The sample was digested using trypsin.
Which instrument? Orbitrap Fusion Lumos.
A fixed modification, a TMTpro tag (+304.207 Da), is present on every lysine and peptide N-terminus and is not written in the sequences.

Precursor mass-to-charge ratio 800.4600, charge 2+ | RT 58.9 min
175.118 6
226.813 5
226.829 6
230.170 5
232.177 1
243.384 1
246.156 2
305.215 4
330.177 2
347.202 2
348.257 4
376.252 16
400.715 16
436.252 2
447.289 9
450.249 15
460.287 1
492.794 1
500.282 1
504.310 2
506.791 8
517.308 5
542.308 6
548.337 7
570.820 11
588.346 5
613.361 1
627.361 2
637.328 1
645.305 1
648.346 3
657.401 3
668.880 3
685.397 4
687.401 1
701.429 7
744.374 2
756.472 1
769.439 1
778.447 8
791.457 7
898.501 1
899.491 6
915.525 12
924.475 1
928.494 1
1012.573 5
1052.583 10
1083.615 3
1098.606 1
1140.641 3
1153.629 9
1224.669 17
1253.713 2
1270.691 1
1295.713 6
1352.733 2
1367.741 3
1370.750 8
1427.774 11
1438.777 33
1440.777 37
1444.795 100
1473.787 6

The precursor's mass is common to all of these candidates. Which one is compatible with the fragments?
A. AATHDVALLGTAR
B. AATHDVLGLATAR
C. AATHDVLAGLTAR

Candidate C: AATHDVLAGLTAR.

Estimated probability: 0.99
Assignments: 175.118 [y1], 246.156 [y2], 347.202 [y3], 460.287 [y4], 517.308 [y5], 588.346 [y6], 701.429 [y7], 915.525 [y9], 1052.583 [y10], 1153.629 [y11], 1224.669 [y12], 376.252 [b1], 447.289 [b2], 548.337 [b3], 685.397 [b4], 899.491 [b6], 450.249 [b6++], 1012.573 [b7], 506.791 [b7++], 1083.615 [b8], 542.308 [b8++], 1140.641 [b9], 570.820 [b9++], 1253.713 [b10], 627.361 [b10++], 330.177 [y3-NH3], 500.282 [y5-NH3], 898.501 [y9-NH3], 668.880 [b11-H2O++], 348.257 [a1], 657.401 [a4], 791.457 [precursor-H2O++], 305.215 [tag ion]